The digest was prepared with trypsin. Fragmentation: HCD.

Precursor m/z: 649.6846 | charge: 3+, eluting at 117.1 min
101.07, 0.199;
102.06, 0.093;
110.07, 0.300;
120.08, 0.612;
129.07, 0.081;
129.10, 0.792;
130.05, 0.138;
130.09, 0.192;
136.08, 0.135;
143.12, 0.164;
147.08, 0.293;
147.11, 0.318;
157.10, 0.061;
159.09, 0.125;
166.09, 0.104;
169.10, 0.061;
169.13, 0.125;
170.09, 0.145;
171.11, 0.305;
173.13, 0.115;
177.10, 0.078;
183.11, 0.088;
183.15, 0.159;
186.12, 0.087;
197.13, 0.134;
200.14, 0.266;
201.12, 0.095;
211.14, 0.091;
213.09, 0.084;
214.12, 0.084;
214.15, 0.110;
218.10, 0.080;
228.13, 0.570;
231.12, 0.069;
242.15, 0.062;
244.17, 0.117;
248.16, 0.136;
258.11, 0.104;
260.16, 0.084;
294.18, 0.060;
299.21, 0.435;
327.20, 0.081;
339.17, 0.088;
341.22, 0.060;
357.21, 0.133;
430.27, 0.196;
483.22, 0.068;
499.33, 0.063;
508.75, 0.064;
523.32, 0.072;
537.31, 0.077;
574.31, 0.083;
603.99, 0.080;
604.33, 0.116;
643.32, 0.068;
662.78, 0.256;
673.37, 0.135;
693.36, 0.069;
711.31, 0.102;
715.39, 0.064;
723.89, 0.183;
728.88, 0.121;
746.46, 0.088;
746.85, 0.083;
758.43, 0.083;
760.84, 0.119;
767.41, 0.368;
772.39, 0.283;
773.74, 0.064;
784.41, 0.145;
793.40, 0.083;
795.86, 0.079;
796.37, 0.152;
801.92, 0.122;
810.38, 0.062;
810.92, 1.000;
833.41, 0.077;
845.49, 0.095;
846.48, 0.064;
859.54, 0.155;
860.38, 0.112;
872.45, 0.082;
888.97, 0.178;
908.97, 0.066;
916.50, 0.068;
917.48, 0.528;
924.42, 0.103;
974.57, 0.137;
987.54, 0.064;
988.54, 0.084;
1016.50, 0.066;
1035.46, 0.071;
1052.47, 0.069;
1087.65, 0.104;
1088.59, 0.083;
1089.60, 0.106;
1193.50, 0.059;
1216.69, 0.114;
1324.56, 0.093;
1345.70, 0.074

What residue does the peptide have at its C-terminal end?
It is lysine (K).

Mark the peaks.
[(147.11, "y1 +K"), (248.16, "y2 +T"), (859.54, "y7"), (430.27, "y7^2"), (974.57, "y8 +D"), (1087.65, "y9 +L"), (1216.69, "y10 +E"), (673.37, "y11^2 +E"), (723.89, "y12^2 +T"), (767.41, "y13^2 +S"), (810.92, "y14^2 +S"), (888.97, "y16^2 +GV"), (917.48, "y17^2 +G"), (171.11, "b2 +LG"), (228.13, "b3 +G"), (327.20, "b4 +V"), (129.10, "y1-18"), (130.09, "y1-17"), (801.92, "y14-18^2"), (908.97, "y17-17^2"), (143.12, "a2"), (200.14, "a3"), (299.21, "a4"), (214.12, "internal GGV"), (101.07, "Imm-Q"), (102.06, "Imm-E")]

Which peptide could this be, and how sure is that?
LGGVSSTEELDIRTLQTK, high, 99%

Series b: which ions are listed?
b2, b3 and b4.

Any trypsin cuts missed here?
Cleavage was missed after R13, for a total of 1.

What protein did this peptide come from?
E3 ubiquitin-protein ligase BRE1A (RNF20, Q5VTR2), residues 37 to 54.

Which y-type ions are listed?
y1, y2, y7, y8, y9, y10, y11, y12, y13, y14, y16 and y17.